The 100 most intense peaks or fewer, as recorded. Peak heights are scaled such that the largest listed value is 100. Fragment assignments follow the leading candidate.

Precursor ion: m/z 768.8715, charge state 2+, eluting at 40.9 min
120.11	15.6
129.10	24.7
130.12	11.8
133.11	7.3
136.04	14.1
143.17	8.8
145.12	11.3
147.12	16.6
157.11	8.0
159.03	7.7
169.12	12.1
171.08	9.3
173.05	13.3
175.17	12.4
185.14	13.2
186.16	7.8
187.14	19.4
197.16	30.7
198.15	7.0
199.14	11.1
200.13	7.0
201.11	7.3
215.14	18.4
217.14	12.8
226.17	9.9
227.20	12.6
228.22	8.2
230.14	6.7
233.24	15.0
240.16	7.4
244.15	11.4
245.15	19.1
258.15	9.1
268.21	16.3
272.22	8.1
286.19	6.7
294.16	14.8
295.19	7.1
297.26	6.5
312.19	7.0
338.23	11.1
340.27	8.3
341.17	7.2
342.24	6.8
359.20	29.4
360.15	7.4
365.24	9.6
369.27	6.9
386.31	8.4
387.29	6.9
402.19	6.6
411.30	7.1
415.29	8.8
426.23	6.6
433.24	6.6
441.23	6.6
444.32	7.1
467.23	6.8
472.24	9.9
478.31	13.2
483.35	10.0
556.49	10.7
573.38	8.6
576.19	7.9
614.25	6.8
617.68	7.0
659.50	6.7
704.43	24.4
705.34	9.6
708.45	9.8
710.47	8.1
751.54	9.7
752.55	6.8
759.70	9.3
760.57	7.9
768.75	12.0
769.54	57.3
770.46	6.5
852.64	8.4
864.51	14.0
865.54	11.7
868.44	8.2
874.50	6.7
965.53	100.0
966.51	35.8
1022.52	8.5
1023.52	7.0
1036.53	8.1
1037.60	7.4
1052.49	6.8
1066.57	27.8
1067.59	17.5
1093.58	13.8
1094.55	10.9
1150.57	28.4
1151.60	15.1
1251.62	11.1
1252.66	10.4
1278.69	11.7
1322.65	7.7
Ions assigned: 147.12: y1 +K, 294.16: y2 +F, 365.24: y3 +A, 478.31: y4 +L, 704.43: y6 +PE, 864.51: y7 +C(+57.02), 1036.53: y9 +GD, 1093.58: y10 +G, 1150.57: y11 +G, 1251.62: y12 +T, 1322.65: y13 +A, 215.14: b2 +LT, 286.19: b3 +A, 387.29: b4 +T, 444.32: b5 +G, 129.10: y1-18, 197.16: b2-18, 268.21: b3-18, 369.27: b4-18, 426.23: b5-18, 483.35: b6-18, 187.14: a2, 258.15: a3, 359.20: a4, 120.11: imm(F), 705.34: y6 13C, 1094.55: y10 13C, 1151.60: y11 13C, 1252.66: y12 13C
Match: LTATGGGDC(+57.02)PELAFK
Probability: 0.99
Modifications: carbamidomethylation on C9 | Calculated monoisotopic mass: 1535.7290 Da | Precursor mass error: -0.4 ppm | Share of listed intensity explained: 33% | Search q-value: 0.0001 | Protein: VWFA domain-containing protein (A0A913XSY5) | Protein positions: 327-341 | Protein's organism: Exaiptasia diaphana

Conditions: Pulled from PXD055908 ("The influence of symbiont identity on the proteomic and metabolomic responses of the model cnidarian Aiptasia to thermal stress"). Sample: Exaiptasia diaphana. Experimental condition: material: host tissue fraction (symbionts removed). The proteins were cleaved with trypsin. The measurements used Orbitrap Fusion Lumos as the mass spectrometer and HCD for fragmentation. Fragment tolerance: 0.5 m/z.